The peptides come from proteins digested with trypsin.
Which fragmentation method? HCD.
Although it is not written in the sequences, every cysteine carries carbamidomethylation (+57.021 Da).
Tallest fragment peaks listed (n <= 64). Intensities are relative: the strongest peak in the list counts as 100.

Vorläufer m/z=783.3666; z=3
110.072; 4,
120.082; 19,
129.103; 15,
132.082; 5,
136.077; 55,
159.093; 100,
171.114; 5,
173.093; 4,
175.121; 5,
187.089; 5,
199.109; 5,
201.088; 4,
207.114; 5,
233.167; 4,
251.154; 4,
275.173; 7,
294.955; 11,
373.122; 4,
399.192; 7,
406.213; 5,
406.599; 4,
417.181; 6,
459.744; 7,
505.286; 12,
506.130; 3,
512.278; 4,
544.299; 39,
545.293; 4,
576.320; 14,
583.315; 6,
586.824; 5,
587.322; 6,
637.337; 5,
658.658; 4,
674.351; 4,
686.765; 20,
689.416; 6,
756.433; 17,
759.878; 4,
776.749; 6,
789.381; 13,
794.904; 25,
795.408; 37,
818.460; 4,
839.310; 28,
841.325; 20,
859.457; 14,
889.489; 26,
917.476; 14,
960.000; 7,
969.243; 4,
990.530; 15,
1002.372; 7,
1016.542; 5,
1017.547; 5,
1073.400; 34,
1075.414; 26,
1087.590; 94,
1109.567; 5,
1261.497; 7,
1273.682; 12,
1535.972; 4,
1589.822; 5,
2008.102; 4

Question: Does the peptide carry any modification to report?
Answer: Yes, it carries carbamylation on the N-terminus.

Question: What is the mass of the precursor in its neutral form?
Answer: Mass (neutral) 2347.078 Da, computed as (m/z − 1.00728) × 3.

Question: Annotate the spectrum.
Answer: 275.17 y3 +GAK | 406.21 y4 +M | 505.29 y5 +V | 576.32 y6 +A | 689.42 y7 +I | 818.46 y8 +E | 889.49 y9 +A | 990.53 y10 +T | 1087.59 y11 +P | 544.30 y11 2+ | 1273.68 y12 +W | 637.34 y12 2+ | 841.33 b7 | 1075.41 b9 +YA | 1261.50 b10 +W | 129.10 y1-H2O | 171.11 internal-AV | 173.09 internal-TA | 199.11 internal-PT | 201.09 internal-AE | 399.19 internal-PTAE | 512.28 internal-PTAEI | 583.32 internal-PTAEIA | 110.07 immonium H | 136.08 immonium Y | 159.09 immonium W

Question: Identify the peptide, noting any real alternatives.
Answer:
1. [+43.0058]-HLCGDTNYAWPTAEIAVMGAK (confidence 90%)

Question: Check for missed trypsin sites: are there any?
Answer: Missed cleavages: none.